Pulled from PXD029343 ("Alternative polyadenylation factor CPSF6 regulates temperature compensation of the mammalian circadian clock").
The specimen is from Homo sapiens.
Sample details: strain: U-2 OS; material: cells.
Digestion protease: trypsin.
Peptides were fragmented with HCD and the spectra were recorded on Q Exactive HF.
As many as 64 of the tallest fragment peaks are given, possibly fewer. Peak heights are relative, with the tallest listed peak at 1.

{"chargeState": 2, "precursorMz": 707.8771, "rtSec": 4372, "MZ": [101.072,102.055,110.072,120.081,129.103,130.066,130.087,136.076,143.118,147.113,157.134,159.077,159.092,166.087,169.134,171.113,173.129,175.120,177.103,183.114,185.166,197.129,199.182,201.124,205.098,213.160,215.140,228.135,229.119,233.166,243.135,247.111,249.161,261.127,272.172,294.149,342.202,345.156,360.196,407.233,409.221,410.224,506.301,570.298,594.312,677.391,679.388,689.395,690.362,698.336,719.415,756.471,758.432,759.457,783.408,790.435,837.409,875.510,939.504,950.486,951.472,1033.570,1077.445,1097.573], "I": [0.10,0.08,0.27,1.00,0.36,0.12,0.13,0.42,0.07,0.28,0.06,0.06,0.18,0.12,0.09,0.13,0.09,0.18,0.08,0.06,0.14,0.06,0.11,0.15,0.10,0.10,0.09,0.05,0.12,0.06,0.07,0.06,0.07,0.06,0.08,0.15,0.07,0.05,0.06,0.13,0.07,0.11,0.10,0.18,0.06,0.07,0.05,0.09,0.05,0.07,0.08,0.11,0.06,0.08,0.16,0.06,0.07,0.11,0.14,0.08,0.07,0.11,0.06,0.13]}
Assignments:
147.113,y1 +K
294.149,y2 +M(ox)
407.233,y3 +L
570.298,y4 +Y
783.408,y6 +NV
939.504,y8 +GV
1097.573,y10 +GT
171.113,b2 +LG
129.103,y1-H2O
130.087,y1-NH3
506.301,y4-CH4SO
719.415,y6-CH4SO
1033.570,y10-CH4SO
143.118,a2
120.081,immonium F
136.076,immonium Y
Suggested sequence: LGFGTGVNVYLM(ox)K 0.99
PTMs: oxidation on M12
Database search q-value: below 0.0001
Neutral mass: 1413.740 Da
Order taken from the database: L1-G2, G4-T5, G6-V7, N8-V9